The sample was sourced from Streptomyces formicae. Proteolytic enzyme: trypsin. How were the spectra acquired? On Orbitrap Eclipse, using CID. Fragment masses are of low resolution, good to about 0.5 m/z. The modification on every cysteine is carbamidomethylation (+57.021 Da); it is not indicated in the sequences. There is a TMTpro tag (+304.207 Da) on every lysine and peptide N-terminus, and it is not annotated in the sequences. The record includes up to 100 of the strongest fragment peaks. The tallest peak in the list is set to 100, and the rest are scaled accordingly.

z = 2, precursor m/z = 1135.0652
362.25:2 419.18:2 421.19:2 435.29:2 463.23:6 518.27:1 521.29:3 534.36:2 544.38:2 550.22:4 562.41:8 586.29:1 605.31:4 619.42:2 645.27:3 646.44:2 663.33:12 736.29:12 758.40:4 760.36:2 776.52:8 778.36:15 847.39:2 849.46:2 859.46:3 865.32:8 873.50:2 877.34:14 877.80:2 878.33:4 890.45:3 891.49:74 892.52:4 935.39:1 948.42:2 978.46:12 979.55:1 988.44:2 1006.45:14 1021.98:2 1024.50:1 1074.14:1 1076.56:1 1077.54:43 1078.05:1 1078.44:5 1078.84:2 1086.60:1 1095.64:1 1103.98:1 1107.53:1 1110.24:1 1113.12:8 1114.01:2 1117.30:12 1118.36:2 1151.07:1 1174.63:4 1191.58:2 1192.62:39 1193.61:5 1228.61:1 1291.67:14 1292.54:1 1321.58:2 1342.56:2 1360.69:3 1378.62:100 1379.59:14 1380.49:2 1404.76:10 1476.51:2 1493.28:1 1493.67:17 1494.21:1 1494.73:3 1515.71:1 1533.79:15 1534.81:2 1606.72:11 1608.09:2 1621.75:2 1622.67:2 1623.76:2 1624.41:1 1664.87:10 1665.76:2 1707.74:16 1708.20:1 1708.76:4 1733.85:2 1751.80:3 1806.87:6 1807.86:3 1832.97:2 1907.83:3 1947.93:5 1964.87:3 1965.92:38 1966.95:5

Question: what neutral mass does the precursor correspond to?
Mass (neutral) 2268.116 Da, computed as (m/z − 1.00728) × 2.

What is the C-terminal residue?
That is arginine (R).

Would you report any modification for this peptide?
No modification to report.

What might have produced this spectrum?
GTVTLDGEDVLEMSVDER (prob. 99%)

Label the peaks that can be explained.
{"419.18": "y3+", "463.23": "b2+", "518.27": "y4+", "534.36": "a3+", "544.38": "b3-H2O+", "562.41": "b3+", "605.31": "y5+", "645.27": "b4-H2O+", "663.33": "b4+", "736.29": "y6+", "758.40": "b5-H2O+", "776.52": "b5+", "865.32": "y7+", "873.50": "b6-H2O+", "891.49": "b6+", "892.52": "b6+ isotope", "948.42": "b7+", "978.46": "y8+", "979.55": "y8+ isotope", "1077.54": "y9+ or b8+", "1192.62": "y10+ or b9+", "1291.67": "b10+", "1292.54": "b10+ isotope", "1321.58": "y11+", "1360.69": "y12-H2O+", "1378.62": "y12+", "1379.59": "y12+ isotope", "1404.76": "b11+", "1493.67": "y13+", "1533.79": "b12+", "1534.81": "b12+ isotope", "1606.72": "y14+", "1664.87": "b13+", "1665.76": "b13+ isotope", "1707.74": "y15+", "1751.80": "b14+", "1806.87": "y16+", "1807.86": "y16+ isotope", "1832.97": "b15-H2O+", "1907.83": "y17+", "1947.93": "b16-H2O+", "1965.92": "b16+", "1966.95": "b16+ isotope"}

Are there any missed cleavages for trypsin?
Missed sites: 0.